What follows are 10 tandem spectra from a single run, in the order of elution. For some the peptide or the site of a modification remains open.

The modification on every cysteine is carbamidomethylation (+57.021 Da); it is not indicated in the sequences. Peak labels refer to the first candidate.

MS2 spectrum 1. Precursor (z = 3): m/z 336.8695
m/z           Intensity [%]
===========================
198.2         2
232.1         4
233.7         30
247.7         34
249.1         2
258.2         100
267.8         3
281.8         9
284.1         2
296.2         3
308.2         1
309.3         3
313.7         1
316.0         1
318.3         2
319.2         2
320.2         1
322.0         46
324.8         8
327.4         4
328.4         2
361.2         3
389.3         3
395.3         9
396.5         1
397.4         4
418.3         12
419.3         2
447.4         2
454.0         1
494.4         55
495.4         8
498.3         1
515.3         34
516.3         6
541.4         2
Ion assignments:
y2	232.1
b4^2+	247.7
y5^2+	258.2
b5^2+	296.2
b6^2+	324.8
y3	361.2
b7^2+	389.3
b3	395.3
b3 iso1	396.5
y4	418.3
y4 iso1	419.3
b4	494.4
b4 iso1	495.4
y5	515.3
y5 iso1	516.3
Ranking:
1) [Delta:H(2)C(2)]-VRLVPGEGR, favoured

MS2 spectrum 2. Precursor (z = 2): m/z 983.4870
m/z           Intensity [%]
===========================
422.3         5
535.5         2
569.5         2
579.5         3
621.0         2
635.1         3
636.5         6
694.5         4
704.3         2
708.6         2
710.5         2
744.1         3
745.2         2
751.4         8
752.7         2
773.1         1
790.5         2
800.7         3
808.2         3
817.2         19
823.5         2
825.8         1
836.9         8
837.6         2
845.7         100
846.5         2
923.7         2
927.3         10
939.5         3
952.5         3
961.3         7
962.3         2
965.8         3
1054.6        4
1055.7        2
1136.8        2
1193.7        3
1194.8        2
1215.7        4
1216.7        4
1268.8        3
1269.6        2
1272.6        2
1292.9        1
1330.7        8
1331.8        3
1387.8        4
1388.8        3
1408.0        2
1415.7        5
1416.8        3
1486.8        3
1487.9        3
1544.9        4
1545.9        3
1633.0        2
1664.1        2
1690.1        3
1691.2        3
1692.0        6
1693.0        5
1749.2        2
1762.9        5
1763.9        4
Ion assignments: nothing assigned
Ranking: none found

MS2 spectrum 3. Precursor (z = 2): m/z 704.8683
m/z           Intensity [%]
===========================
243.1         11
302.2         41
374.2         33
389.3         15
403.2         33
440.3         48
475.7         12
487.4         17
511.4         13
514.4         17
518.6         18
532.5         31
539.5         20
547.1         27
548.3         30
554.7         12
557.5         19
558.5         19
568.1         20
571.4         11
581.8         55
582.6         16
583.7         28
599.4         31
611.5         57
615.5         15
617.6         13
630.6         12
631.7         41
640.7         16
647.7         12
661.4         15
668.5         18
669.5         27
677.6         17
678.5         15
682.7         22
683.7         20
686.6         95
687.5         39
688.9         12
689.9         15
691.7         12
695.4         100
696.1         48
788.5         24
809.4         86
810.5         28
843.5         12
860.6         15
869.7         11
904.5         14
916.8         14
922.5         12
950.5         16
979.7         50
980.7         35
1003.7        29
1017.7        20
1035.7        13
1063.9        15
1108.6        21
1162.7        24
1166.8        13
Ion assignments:
b2	243.1
y3	374.2
y4	487.4
y11^2+	640.7
y6	687.5
parent-H2O^2+	695.4
y7	788.5
b8-H2O	904.5
y8	916.8
b8	922.5
y9	1003.7
b9-H2O	1017.7
b9	1035.7
y10	1166.8
Ranking:
1) ELYSQTQ[Deamidated]AILNK, favoured
2) ELYSQ[Deamidated]TQAILNK, outside chance
The doubt is over which residue is modified.

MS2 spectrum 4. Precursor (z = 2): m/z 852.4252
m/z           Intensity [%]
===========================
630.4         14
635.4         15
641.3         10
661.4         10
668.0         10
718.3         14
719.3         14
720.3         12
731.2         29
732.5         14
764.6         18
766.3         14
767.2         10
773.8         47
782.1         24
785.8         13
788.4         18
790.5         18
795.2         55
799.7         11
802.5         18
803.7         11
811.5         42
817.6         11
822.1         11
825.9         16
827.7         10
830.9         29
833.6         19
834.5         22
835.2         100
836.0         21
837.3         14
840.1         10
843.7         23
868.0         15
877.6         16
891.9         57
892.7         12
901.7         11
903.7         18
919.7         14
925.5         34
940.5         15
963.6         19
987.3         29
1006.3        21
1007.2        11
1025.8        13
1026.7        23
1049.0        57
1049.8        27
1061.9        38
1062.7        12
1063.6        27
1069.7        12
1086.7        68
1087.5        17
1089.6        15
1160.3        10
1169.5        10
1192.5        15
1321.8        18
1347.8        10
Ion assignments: nothing assigned
Ranking: no peptide assigned

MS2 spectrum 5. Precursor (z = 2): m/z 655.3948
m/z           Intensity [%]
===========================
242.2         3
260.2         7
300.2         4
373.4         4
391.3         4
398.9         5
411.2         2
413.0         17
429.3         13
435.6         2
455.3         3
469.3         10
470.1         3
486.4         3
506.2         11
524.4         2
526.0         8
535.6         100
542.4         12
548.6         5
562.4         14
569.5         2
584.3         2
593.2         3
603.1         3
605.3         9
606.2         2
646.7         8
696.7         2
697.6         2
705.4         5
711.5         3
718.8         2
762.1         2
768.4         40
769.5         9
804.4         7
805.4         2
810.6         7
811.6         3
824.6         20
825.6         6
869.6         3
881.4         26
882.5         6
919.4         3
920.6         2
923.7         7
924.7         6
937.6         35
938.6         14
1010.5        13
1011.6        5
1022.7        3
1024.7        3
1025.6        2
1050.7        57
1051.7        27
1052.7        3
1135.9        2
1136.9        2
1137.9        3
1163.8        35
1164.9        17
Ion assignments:
y2-H2O	242.2
y2	260.2
y3	373.4
b7^2+	413.0
b8^2+ or y4-NH3	469.3
y4	486.4
y9^2+	535.6
a5	569.5
b6	711.5
b7	824.6
b7 iso1	825.6
y7	869.6
b8	937.6
b8 iso1	938.6
a9	1022.7
b9	1050.7
b9 iso1	1051.7
b10	1163.8
b10 iso1	1164.9
Ranking:
1) [Delta:H(2)C(2)]-VDAERNLLLIK, probable
Theoretical neutral mass: 1308.7765 Da
Matched intensity: 57%

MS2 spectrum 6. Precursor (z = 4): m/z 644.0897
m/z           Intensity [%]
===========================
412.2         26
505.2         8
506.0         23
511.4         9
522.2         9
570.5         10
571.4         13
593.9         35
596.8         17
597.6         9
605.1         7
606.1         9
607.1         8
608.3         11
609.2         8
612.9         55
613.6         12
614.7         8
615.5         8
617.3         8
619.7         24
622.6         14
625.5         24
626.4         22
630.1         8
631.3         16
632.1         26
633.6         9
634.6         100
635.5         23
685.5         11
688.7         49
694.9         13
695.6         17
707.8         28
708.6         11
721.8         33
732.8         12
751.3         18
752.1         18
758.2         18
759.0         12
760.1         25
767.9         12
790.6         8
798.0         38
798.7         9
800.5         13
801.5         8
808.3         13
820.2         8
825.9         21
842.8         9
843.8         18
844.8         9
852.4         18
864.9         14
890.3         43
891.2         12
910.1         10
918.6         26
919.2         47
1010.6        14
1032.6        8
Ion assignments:
b4	412.2
b5	511.4
y16^3+	593.9
b6-NH3	608.3
y17^3+	612.9
y19^3+	688.7
y20^3+	721.8
y13^2+	732.8
y14^2+	767.9
y22^3+	798.0
b16^2+	864.9
y16^2+	890.3
y17^2+	918.6
Ranking:
1) [Delta:H(2)C(2)]-VGNDVNIGPFAHIRPDSVIGNEVK, favoured

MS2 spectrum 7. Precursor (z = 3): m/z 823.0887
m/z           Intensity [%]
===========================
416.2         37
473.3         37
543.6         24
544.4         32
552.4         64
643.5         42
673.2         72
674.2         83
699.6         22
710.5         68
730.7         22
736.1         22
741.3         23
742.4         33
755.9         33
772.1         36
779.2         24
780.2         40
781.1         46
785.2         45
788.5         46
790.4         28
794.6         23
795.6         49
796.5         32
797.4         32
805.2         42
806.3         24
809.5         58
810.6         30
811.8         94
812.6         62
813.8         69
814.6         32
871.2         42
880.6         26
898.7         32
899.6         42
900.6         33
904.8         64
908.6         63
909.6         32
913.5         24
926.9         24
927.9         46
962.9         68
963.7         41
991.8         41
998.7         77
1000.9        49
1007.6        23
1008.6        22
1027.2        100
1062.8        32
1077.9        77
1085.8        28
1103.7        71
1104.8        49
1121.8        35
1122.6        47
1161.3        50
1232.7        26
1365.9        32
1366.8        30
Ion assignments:
y12^2+	673.2
y13^2+	730.7
y14^2+	780.2
b14^2+	785.2
y7-NH3	794.6
b7	795.6
b7 iso1	796.5
y7	811.8
y8-H2O or a8	880.6
y8	898.7
b8	908.6
b8 iso1	909.6
b17^2+	926.9
b9	1007.6
b10	1122.6
Ranking:
1) N[Deamidated]HQDVTVIVDPADYSPVLNQIK selected as M+1, outside chance
2) N[Deamidated]HQDVTVIVDPADYSPVLN[Deamidated]QIK, outside chance
3) N[Deamidated]HQDVTVIVDPADYSPVLNQ[Deamidated]IK, outside chance
4) NHQ[Deamidated]DVTVIVDPADYSPVLN[Deamidated]QIK, outside chance

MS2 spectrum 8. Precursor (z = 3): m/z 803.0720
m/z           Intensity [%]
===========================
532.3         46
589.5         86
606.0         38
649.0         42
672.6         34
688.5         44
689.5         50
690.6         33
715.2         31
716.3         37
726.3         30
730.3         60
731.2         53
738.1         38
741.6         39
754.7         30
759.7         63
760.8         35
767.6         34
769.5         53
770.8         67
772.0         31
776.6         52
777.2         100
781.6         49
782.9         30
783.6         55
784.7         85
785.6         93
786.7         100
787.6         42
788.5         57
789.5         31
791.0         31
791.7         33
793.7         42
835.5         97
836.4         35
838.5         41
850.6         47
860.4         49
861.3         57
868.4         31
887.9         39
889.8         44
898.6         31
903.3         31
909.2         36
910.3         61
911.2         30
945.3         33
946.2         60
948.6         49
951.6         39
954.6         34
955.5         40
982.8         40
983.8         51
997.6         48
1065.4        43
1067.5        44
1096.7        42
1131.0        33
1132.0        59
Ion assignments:
y5	532.3
y6	589.5
y7	688.5
b8	769.5
y14^2+	770.8
y8	835.5
y8 iso1	836.4
b16^2+	860.4
b9	868.4
b17^2+	910.3
y9	948.6
Ranking:
1) [Delta:H(2)C(2)]-LAAEAGETVTFEDVLFVGGDNVK, outside chance

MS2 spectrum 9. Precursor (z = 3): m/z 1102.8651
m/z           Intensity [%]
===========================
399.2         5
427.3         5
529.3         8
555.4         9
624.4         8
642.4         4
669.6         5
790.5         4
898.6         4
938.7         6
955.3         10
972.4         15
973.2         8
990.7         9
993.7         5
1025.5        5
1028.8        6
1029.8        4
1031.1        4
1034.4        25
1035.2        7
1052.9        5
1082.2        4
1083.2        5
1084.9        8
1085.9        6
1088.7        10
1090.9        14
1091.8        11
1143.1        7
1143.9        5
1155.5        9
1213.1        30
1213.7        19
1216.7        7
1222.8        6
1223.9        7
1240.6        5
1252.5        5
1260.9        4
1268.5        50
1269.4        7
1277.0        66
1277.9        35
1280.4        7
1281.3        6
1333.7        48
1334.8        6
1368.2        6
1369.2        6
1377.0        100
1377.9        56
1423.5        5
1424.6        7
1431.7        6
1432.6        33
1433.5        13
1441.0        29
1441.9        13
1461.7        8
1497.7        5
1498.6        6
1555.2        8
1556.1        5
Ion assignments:
b4	427.3
b5	555.4
b6-H2O	624.4
b6	642.4
y14^2+	790.5
y16^2+	898.6
y17^2+	955.3
y18^2+	990.7
y20^2+	1090.9
y21^2+	1155.5
y22^2+	1213.1
b11	1240.6
y23^2+	1277.0
y25^2+	1377.0
y26^2+	1441.0
Ranking:
1) [Delta:H(2)C(2)]-ATDLQSIQDEISALTDEIDGISNRTEFNGK, favoured

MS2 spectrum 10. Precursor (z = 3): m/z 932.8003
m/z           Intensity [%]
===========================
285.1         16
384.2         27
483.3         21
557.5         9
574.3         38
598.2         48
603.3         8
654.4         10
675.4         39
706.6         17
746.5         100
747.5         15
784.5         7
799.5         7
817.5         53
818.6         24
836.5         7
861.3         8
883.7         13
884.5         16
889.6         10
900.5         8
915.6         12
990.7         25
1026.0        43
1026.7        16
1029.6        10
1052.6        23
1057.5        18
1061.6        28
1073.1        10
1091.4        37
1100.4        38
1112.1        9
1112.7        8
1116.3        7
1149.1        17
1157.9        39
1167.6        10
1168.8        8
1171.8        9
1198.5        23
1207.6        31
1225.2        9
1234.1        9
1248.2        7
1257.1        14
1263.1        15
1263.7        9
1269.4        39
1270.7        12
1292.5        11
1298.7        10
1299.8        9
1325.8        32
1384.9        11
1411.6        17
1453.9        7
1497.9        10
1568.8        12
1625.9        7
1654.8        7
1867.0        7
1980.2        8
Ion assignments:
b2	285.1
b3	384.2
b4	483.3
y5	574.3
b5	598.2
y6	675.4
b12^2+	706.6
y7	746.5
y7 iso1	747.5
y8-H2O	799.5
y8	817.5
y8 iso1	818.6
b15^2+	884.5
b17^2+	990.7
b18^2+	1026.0
y10	1029.6
b9	1052.6
b19^2+	1061.6
y20^2+	1100.4
b20^2+	1112.1
y21^2+	1157.9
b10	1167.6
y22^2+	1207.6
b22^2+	1234.1
y23^2+	1257.1
b23^2+	1269.4
b11	1298.7
b11 iso1	1299.8
b24^2+	1325.8
b12	1411.6
b14	1654.8
b16	1867.0
Ranking:
1) [Delta:H(2)C(2)]-EEVVDPEDIDMLQDLVLAATNEALK, probable
Theoretical neutral mass: 2795.3787 Da
Matched intensity: 69%

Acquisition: Sample from Bacillus subtilis subsp. subtilis str. 168. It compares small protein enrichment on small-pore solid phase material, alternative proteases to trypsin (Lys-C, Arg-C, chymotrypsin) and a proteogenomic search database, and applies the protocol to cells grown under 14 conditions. The sample: strain: 168 trp+; material: cells (intracellular proteins); extract: Lys-C digest; method: LTQ Orbitrap Elite, CID. The digestion used trypsin. Ion dissociation was performed by CID. Fragment masses are of low resolution, good to about 0.5 m/z.